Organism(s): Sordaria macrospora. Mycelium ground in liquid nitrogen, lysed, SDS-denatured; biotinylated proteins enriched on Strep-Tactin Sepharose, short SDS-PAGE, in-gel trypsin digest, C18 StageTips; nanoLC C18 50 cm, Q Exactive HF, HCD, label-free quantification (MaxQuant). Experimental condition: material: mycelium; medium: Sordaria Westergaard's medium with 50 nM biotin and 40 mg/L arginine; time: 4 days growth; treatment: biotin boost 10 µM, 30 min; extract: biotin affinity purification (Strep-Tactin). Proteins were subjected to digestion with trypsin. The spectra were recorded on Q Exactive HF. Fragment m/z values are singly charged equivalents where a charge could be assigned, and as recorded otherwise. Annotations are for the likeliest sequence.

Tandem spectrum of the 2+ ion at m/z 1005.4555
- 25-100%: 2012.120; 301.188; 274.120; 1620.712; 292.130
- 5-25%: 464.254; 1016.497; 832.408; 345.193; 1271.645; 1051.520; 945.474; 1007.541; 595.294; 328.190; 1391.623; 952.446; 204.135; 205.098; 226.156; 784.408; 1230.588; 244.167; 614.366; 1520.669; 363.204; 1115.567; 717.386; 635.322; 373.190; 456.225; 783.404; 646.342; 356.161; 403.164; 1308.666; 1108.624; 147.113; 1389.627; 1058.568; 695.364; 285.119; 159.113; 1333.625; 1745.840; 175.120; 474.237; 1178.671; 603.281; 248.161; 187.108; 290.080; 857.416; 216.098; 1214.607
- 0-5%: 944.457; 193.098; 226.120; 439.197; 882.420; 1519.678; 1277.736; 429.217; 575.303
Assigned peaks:
- y_1 +K[Carbamidomethyl], 204.135
- y_2 +P, 301.188
- y_3 +Y, 464.254
- y_4 +M, 595.294
- y_7 +SYV, 944.457
- y_11, 1389.627
- b_2 +FG, 205.098
- b_3 +S, 292.130
- y_1-NH3, 187.108
- b_3-H2O, 274.120
- b_4-H2O, 373.190
- b_5-H2O, 474.237
- b_6-H2O, 603.281
Proposed peptides: {"FGSVTEC[Carbamidomethyl]DVASYVMYPK[Carbamidomethyl]": 0.75}
Observed mass: 2008.896 Da